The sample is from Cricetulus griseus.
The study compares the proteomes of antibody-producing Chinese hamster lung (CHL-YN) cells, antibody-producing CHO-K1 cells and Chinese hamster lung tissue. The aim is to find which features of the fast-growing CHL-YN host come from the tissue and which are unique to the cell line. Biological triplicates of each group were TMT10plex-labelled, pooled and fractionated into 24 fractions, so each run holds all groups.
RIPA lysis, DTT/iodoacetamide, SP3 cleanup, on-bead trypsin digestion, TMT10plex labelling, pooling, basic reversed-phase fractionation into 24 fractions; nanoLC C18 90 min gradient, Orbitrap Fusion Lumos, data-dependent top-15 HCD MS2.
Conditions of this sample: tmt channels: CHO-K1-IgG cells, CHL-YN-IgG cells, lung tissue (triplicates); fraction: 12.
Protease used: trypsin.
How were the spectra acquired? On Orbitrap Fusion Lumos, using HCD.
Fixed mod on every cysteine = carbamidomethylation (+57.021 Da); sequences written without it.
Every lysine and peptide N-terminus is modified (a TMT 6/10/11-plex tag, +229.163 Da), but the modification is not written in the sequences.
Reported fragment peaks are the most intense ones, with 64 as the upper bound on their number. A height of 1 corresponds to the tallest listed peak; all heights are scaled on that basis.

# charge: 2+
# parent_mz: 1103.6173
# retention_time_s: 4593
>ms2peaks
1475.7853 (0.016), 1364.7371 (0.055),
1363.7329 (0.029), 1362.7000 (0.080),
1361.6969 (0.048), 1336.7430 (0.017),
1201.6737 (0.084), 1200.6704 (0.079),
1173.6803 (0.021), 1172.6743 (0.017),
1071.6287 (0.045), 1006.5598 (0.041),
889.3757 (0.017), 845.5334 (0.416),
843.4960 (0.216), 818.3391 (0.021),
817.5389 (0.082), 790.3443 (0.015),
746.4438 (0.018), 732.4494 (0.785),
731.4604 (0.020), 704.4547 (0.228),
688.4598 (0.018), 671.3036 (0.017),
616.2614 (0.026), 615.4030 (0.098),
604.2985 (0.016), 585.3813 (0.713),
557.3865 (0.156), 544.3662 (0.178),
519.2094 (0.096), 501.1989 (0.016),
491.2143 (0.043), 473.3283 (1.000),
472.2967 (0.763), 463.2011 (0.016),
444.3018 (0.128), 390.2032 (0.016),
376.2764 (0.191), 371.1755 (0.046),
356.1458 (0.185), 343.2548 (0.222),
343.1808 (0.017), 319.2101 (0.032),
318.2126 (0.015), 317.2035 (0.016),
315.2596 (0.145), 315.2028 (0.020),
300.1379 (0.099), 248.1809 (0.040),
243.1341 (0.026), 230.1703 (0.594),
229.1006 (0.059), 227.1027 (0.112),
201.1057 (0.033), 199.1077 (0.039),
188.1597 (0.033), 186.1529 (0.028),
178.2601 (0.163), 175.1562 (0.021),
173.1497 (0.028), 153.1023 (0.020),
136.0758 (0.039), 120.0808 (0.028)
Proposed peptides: {"LELFLPEEYPMAAPK": "99%"}
Modified residues: only the fixed ones
Elemental formula: C99[13C]8H166N18[15N]2O27S
Theoretical neutral mass: 2205.2161 Da
Matched intensity: 90%
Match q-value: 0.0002
Matched peaks: 473.3283 = y(2)+ | 732.4494 = b(4)+ | 472.2967 = b(2)+ | 585.3813 = b(3)+ | 230.1703 = cleaved tag | 845.5334 = b(5)+ | 704.4547 = a(4)+ | 343.2548 = b(1)+ | 843.4960 = y(6)+ | 376.2764 = y(1)+ | 356.1458 = PEE internal | 544.3662 = y(3)+ | 557.3865 = a(3)+ | 315.2596 = a(1)+ | 444.3018 = a(2)+ | 227.1027 = PE internal | 300.1379 = PMA internal | 615.4030 = y(4)+ | 519.2094 = PEEY internal | 1201.6737 = b(8)+ iso1 | 817.5389 = a(5)+ | 1200.6704 = b(8)+ | 229.1006 = PM internal | 1361.6969 = y(10)+ | 371.1755 = PMAA internal | 1071.6287 = b(7)+ | 1006.5598 = y(7)+ | 136.0758 = imm. Y | 199.1077 = PE-CO internal | 201.1057 = PM-CO internal | 1363.7329 = b(9)+ | 120.0808 = imm. F | 616.2614 = PEEYP internal | 243.1341 = EL internal | 1173.6803 = a(8)+ iso1 | 746.4438 = y(5)+ | 1172.6743 = a(8)+ | 390.2032 = ELF internal | 463.2011 = YPMA internal